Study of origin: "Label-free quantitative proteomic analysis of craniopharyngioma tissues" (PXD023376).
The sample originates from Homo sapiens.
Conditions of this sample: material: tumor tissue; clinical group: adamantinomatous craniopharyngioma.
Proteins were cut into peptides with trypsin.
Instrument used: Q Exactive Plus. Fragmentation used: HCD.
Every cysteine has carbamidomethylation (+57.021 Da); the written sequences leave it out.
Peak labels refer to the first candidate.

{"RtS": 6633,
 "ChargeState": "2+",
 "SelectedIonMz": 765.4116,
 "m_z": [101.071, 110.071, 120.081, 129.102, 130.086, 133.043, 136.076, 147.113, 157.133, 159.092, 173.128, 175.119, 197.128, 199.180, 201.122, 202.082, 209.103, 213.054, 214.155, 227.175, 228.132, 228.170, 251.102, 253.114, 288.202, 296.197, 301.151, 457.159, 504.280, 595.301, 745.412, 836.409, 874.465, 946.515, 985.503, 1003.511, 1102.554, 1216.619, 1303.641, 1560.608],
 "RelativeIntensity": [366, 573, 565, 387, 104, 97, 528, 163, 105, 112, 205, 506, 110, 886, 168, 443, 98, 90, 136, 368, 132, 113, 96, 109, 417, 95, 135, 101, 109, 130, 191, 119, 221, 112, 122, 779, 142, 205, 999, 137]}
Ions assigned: [(175.119, "y1 +R"), (288.202, "y2 +I"), (504.280, "y4 +SE"), (745.412, "y6 +QL"), (874.465, "y7 +E"), (1003.511, "y8 +E"), (1102.554, "y9 +V"), (1216.619, "y10 +N"), (1303.641, "y11 +S"), (227.175, "b2 +LI"), (985.503, "y8-18"), (296.197, "b3-18"), (199.180, "a2"), (173.128, "IS-28 internal"), (201.122, "IS internal"), (202.082, "SN internal"), (301.151, "SNV internal"), (101.071, "Imm-Q")]
Ranked matches:
1. LISNVEEQLSEIR, 99%
Modifications: none
Elemental formula: C65H112N18O24
Monoisotopic mass: 1528.8097 Da
Mass error: -0.7 ppm
Bond coverage: 9 of 12
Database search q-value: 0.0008
Source protein: Keratin, type I cuticular Ha8 (KRT38, O76015)
Precursor neutral mass: 1528.809 Da
Order taken from the database: Q8-L9, S10-E11